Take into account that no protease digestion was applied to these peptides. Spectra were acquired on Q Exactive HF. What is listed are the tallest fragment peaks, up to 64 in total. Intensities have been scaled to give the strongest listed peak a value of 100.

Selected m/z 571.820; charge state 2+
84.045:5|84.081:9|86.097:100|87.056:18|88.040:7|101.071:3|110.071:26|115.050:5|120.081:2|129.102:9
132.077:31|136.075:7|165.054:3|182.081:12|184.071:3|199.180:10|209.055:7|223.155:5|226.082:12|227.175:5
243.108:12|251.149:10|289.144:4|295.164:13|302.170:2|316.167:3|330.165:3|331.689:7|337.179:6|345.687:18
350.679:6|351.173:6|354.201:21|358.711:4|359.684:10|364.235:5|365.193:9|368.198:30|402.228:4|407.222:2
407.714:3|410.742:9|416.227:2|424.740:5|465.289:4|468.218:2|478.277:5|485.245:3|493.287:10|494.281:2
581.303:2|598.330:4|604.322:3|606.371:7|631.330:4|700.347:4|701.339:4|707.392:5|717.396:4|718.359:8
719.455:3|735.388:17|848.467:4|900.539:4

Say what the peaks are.
  182.081 y1
  295.164 y2
  243.108 b2
  485.245 b4
  598.330 b5
  735.388 b6
  368.198 b6^2
  848.467 b7
  424.740 b7^2
  226.082 b2-NH3
  468.218 b4-NH3
  581.303 b5-NH3
  718.359 b6-NH3
  359.684 b6-NH3^2
  416.227 b7-NH3^2
  87.056 a1
  707.392 a6
  199.180 int(IL-CO)
  223.155 int(LH-CO)
  227.175 int(IL)
  251.149 int(LH)
  364.235 int(LHI)
  365.193 int(NLH)
  478.277 int(NLHI)
  493.287 int(KNLH)
  84.045 immonium Q-NH3
  84.081 immonium K-NH3
  86.097 immonium L/I
  101.071 immonium Q
  110.071 immonium H
  136.075 immonium Y

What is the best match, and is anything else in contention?
NQKNLHILY - near certain, 99%

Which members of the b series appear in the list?
b2, b4, b5, b6 and b7.

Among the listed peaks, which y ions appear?
y1 and y2.

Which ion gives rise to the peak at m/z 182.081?
Peak m/z 182.081 -> y1: the last residue (Y), charge 1+.

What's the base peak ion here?
For m/z 86.097, the assignment is immonium L/I: the immonium ion of leucine or isoleucine.